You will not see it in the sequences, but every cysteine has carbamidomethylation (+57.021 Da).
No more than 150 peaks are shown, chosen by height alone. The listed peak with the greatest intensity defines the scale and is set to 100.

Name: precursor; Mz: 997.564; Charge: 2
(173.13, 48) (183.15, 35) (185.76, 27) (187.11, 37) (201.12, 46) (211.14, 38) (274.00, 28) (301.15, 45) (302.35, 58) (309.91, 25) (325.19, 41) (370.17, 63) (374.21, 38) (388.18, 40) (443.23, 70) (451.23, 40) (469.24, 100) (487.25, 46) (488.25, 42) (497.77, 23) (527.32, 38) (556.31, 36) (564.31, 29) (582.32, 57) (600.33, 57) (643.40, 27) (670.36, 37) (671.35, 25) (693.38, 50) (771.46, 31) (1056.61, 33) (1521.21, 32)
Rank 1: SVNSVLLFTILNPIYSIT (90%)
Share of listed intensity explained: 58%
Bond coverage: 6 of 17
Observed mass: 1993.113 Da
Peptide ends: one end was not made by the enzyme
Residues whose order the peaks leave open: S1-V2, L7-N12, P13-T18
Interpreted peaks:
173.13,int SI-CO
183.15,int PI-CO
187.11,b2
201.12,int SI
211.14,int PI
301.15,b3
325.19,int LNP
370.17,b4-H2O
374.21,int PIY
388.18,b4
469.24,b5-H2O
487.25,b5
582.32,b6-H2O
600.33,b6
693.38,y6
1056.61,b10-H2O

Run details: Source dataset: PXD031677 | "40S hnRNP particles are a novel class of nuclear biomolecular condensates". Material from Homo sapiens was analysed. Enzymatic digestion was performed using trypsin.